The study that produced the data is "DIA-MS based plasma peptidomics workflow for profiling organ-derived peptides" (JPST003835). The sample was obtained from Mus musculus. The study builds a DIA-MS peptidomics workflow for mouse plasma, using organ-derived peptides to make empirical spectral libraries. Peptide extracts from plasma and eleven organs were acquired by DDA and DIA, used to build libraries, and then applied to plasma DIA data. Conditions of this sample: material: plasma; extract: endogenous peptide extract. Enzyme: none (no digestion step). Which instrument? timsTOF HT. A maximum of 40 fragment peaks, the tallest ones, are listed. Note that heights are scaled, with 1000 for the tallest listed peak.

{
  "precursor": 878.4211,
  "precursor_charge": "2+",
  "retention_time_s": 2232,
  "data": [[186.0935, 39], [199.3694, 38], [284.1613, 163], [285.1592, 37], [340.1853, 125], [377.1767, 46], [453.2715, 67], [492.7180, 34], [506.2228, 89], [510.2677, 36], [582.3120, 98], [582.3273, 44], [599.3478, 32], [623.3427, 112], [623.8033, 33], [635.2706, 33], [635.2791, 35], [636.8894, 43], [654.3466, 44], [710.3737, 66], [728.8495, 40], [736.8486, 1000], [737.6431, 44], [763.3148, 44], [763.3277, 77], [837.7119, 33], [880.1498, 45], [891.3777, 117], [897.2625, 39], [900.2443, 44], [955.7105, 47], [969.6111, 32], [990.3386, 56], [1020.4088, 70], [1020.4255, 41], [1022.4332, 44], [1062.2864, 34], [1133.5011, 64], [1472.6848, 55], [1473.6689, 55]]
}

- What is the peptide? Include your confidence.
  [Acetyl]-AAVPELLEQQEEDRS (firm)

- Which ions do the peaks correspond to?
  y12^2 at 736.8486, b3 at 284.1613, internal PEL at 340.1853, y7 at 891.3777, b6 at 623.3427, internal PELLE at 582.3120, y4 at 506.2228, y6 at 763.3277, internal PELL at 453.2715, internal PELLEQ at 710.3737, y9 at 1133.5011, y12 at 1472.6848, y3 at 377.1767, y8 at 1020.4255, y5 at 635.2706, y10^2 at 623.8033

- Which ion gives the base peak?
  The peak at m/z 736.8486 belongs to y12^2, i.e. the last 12 residues (PELLEQQEEDRS), charge 2+.